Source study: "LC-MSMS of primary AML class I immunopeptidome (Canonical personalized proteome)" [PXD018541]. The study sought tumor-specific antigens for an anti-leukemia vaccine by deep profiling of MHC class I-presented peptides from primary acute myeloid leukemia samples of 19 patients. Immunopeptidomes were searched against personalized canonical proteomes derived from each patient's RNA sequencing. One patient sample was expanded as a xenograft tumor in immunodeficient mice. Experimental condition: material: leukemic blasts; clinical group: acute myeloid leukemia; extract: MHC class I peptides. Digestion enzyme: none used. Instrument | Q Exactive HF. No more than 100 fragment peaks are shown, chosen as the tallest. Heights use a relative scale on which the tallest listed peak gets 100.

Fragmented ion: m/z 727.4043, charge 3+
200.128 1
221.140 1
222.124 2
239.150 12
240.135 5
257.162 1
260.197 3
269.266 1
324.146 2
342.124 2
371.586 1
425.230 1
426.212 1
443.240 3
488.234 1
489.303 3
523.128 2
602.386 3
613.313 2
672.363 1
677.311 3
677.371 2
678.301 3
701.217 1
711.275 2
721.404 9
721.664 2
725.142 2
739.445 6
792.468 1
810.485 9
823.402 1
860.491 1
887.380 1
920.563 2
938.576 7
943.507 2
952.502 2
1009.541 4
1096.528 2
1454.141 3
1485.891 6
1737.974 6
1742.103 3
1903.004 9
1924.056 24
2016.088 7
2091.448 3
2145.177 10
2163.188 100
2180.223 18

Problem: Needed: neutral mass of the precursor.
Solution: M = (m/z − 1.00728) × 3 = 2179.191 Da.

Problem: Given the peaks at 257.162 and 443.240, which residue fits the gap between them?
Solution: The residue matching the gap of 186.078 is tryptophan (W), residue mass 186.079.

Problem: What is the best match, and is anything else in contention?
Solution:
#1 QKWHDKQYKKAHLGTALK: 0.99

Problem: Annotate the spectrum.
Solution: 1924.056 is y16; 2180.223 is precursor; 239.150 is b2-H2O; 721.404 is precursor-H2O³⁺; 1903.004 is b16-H2O; 810.485 is y8; 938.576 is y9; 2016.088 is b17-H2O; 739.445 is y7; 1485.891 is y13; 1737.974 is y15; 240.135 is b2-NH3; 260.197 is y2; 602.386 is y6; 489.303 is y5; 678.301 is b5-NH3; 677.311 is b5-H2O; 443.240 is b3; 613.313 is b9-NH3²⁺; 1096.528 is b8-H2O; 222.124 is b3²⁺; 324.146 is internal WH; 952.502 is b16-NH3²⁺; 920.563 is y9-H2O; 860.491 is y15-H2O²⁺; 792.468 is y8-H2O; 425.230 is b3-H2O; 257.162 is b2; 426.212 is b3-NH3

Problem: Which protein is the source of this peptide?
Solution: Small ribosomal subunit protein uS12 (RPS23, P62266), residues 20 to 37.